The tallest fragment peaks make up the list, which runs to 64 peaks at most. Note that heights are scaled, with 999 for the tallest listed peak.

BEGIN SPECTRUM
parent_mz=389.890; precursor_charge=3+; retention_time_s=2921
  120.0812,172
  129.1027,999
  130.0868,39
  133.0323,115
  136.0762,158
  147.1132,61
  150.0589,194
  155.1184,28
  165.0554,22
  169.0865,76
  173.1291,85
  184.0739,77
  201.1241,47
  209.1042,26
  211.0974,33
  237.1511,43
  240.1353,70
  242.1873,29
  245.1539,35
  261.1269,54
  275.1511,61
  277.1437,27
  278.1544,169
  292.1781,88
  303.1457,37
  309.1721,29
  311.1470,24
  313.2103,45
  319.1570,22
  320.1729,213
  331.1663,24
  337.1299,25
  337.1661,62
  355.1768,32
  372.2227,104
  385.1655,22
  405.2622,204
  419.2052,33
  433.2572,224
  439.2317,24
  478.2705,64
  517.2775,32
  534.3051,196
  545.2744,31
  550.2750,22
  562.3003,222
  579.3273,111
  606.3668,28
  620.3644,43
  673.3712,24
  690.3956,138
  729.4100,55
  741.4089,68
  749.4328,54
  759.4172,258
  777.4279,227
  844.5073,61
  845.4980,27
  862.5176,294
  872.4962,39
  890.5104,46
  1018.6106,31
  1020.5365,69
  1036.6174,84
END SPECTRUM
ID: RYLEKSIKM
Match probability: 99%
Other possibilities: nothing close
Molecular formula: C52H90N14O14S
Matched intensity: 52%
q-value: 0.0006
Taxon: Homo sapiens
Stretches of unproven order: R1-Y2
Peak identities: 136.0762 [Y immonium], 150.0589 [y1], 173.1291 [SI-CO internal], 201.1241 [SI internal], 242.1873 [IK internal], 261.1269 [y2-NH3], 278.1544 [y2], 292.1781 [a2], 303.1457 [b2-NH3], 320.1729 [b2], 405.2622 [a3], 433.2572 [b3], 478.2705 [y4], 534.3051 [a4], 545.2744 [b4-NH3], 562.3003 [b4], 606.3668 [y5], 673.3712 [b5-NH3], 690.3956 [b5], 749.4328 [a6], 759.4172 [b6-H2O], 777.4279 [b6], 862.5176 [a7], 872.4962 [b7-H2O], 890.5104 [b7], 1018.6106 [b8]

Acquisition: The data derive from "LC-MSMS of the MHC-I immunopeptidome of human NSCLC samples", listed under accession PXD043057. Taxonomy: Homo sapiens. Experimental condition: material: lung tumor tissue; clinical group: non-small cell lung carcinoma; extract: MHC class I immunoprecipitation (W6/32), eluted peptides. No digest: the peptides were measured without adding a protease. Acquisition instrument: orbitrap.